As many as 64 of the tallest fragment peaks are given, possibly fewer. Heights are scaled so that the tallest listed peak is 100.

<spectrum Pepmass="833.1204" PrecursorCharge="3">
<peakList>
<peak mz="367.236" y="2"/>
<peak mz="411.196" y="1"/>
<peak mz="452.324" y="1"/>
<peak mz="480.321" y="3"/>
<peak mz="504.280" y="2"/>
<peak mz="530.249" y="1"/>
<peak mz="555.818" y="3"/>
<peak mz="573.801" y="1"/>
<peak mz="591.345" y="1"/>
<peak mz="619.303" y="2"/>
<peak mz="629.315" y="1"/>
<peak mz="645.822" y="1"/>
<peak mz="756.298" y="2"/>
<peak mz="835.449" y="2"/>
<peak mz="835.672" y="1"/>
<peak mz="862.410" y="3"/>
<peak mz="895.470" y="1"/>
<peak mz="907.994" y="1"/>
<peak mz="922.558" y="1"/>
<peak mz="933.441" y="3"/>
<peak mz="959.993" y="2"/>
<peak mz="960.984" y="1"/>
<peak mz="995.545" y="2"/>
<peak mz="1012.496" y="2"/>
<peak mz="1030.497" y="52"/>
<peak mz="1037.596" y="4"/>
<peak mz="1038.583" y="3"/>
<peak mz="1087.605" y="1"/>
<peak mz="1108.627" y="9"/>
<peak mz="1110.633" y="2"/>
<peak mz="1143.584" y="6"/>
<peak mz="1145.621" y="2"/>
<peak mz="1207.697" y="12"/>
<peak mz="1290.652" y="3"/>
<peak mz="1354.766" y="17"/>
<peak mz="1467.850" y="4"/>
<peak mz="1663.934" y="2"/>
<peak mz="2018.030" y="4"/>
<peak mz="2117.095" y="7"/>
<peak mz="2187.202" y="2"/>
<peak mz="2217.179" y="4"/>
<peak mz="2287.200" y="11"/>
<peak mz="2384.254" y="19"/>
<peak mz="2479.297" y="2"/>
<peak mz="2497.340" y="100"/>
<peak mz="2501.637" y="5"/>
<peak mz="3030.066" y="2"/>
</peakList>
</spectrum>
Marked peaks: 504.280 is y4 | 619.303 is y5 +D | 862.410 is y7 +GW | 933.441 is y8 +A | 1030.497 is y9 +P | 1143.584 is y10 +I | 1290.652 is y11 +F | 895.470 is y15^2+ | 959.993 is y16^2+ +E | 2018.030 is y17 +V | 2117.095 is y18 +V | 2287.200 is y20 +AV | 2384.254 is y21 +P | 480.321 is b5 | 922.558 is b8 +VEK(+86.04) | 1037.596 is b9 +D | 1108.627 is b10 +A | 1207.697 is b11 +V | 1354.766 is b12 +F | 1467.850 is b13 +I | 1012.496 is y9-H2O | 452.324 is a5 | 2497.340 is precursor | 367.236 is internal-PAVV | 530.249 is internal-EK(+86.04)DA
Plausible peptides:
- IPAVVVEK(+86.04)DAVFIPAGWDNDKK	likely
Observed mass: 2496.339 Da

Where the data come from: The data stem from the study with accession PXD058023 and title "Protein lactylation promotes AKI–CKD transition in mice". The sample was taken from Mus musculus. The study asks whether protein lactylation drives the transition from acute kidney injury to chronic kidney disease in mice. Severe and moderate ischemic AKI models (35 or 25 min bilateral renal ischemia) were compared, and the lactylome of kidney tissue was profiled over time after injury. Conditions of this sample: material: kidney. The enzyme used for digestion was trypsin. Instrument | timsTOF Pro. Fragment m/z values are singly charged equivalents where a charge could be assigned, and as recorded otherwise.